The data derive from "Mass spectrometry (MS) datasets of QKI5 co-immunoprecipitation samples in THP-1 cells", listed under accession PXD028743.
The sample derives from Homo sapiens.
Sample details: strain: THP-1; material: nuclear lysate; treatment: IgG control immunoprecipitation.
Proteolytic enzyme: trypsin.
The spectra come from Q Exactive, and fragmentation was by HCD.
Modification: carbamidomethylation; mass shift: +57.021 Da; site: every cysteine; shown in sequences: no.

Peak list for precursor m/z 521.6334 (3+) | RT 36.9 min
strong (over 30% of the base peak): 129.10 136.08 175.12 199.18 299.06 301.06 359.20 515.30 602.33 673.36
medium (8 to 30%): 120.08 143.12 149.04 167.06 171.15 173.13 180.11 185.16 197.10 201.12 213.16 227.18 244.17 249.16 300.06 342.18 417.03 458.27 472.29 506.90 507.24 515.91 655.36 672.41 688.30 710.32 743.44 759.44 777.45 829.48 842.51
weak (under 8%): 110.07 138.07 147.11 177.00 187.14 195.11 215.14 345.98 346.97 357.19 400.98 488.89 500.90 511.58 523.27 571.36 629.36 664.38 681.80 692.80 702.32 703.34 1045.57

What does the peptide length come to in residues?
Residues: 15.

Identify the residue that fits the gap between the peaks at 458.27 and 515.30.
With a residue mass of 57.02, glycine (G) matches the gap of 57.03.

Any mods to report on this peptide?
None.

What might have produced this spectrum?
LIYKASTLASGVPSR (99%)

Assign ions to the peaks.
136.08 -> immonium Y, 175.12 -> y1, 180.11 -> y3++, 187.14 -> TL-CO internal, 199.18 -> a2, 215.14 -> TL internal, 227.18 -> b2, 342.18 -> y3-NH3, 359.20 -> y3, 458.27 -> y4, 472.29 -> b9-H2O++, 515.30 -> y5, 571.36 -> b5-H2O, 602.33 -> y6, 673.36 -> y7, 759.44 -> b7-H2O, 777.45 -> b7, 1045.57 -> y11

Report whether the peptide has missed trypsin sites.
After K4; 1 in total.

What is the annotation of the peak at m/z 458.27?
The peak at m/z 458.27 is y4: the last 4 residues (VPSR), charge 1+.

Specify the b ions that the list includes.
b2 and b7.

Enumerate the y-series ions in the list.
y1, y3, y4, y5, y6, y7 and y11.